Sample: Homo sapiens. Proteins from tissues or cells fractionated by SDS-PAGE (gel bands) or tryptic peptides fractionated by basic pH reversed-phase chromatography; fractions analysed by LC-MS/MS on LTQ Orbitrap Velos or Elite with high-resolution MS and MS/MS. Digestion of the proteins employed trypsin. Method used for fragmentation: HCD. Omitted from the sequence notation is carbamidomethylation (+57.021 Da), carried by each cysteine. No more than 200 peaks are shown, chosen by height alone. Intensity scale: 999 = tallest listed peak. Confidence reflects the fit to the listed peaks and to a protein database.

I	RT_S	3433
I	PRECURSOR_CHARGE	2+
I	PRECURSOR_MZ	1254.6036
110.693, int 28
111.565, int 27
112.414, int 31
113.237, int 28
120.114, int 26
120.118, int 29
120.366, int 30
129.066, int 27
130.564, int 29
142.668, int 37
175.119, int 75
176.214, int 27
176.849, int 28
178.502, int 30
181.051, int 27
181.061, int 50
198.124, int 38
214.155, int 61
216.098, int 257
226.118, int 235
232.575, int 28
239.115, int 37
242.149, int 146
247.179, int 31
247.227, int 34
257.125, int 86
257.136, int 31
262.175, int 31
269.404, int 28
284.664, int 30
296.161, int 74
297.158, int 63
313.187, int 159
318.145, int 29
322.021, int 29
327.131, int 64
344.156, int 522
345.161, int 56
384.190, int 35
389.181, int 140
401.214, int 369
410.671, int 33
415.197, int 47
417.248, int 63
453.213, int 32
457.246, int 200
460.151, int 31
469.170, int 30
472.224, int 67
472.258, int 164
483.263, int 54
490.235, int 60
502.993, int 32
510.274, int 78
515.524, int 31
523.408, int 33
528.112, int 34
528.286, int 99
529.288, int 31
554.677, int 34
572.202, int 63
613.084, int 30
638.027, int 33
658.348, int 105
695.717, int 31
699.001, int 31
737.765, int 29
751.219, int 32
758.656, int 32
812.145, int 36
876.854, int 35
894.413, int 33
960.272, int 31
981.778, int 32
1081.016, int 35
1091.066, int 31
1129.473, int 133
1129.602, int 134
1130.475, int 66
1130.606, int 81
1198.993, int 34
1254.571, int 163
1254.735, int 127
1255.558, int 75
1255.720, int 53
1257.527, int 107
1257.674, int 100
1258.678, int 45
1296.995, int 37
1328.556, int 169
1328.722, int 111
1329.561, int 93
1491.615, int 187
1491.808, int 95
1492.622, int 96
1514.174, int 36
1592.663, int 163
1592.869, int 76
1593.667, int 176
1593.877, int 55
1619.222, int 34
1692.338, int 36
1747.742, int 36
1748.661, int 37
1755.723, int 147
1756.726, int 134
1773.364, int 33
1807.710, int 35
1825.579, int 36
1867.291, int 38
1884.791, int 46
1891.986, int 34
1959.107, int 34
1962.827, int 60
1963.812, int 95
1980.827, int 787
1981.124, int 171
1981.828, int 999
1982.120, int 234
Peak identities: 175.119 y_1+ +R | 401.214 y_3+ +PE | 472.258 y_4+ +A | 216.098 b_2+ +SQ | 344.156 b_3+ +Q | 457.246 b_4+ +L | 528.286 b_5+ +A | 384.190 y_3-NH3+ | 327.131 b_3-NH3+ | 510.274 b_5-H2O+ | 257.125 int. AQG | 297.158 int. APQ | 313.187 int. QLA | 389.181 int. PQY | 415.197 int. GQQT | 345.161 b_3+ isotope | 529.288 b_5+ isotope
Peptide candidates:
1. SQQLAPQYTYAQGGQQTWAPER (probable)
Mods: none
Elemental formula: C110H162N32O36
Bonds covered: 7 of 21
Protein match: Filamin-A (FLNA, P21333)
Organism: Homo sapiens